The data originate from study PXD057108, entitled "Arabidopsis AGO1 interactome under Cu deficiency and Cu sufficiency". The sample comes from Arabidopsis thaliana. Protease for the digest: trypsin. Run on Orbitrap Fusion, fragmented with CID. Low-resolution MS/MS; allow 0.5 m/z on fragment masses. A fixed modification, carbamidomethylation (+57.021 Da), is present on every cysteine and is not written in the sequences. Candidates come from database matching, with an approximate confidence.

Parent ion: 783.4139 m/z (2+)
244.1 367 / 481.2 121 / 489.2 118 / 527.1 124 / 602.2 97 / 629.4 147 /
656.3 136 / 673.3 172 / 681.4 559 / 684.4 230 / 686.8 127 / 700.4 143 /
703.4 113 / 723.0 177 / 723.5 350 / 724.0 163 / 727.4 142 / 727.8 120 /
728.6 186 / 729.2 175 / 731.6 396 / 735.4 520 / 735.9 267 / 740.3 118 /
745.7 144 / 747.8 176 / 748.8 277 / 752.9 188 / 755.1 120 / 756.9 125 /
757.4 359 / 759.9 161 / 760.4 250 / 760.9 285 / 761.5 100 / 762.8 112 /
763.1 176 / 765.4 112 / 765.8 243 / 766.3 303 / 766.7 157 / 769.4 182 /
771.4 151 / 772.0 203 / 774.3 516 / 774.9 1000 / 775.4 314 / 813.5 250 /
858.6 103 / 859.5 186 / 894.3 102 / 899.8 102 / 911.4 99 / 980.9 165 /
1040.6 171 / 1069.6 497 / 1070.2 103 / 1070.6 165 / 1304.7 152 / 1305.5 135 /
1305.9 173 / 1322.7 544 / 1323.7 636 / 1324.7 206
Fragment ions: y(2) 244.1; y(6) 684.4; b(6) 527.1; b(7) 656.3; b(8) 769.4; b(13) 1322.7; b(13)-H2O 1304.7; prec-H2O²⁺ 774.3; b(13)-H2O iso1 1305.5
Candidate sequences: {"EGLGGLELLHTSDPK": "90%"}
Chemical formula: C68H112N18O24
Share of listed intensity explained: 16%
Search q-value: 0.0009
Measured neutral mass: 1564.813 Da
Residues the ladder does not order: E1-L6, H10-D13, P14-K15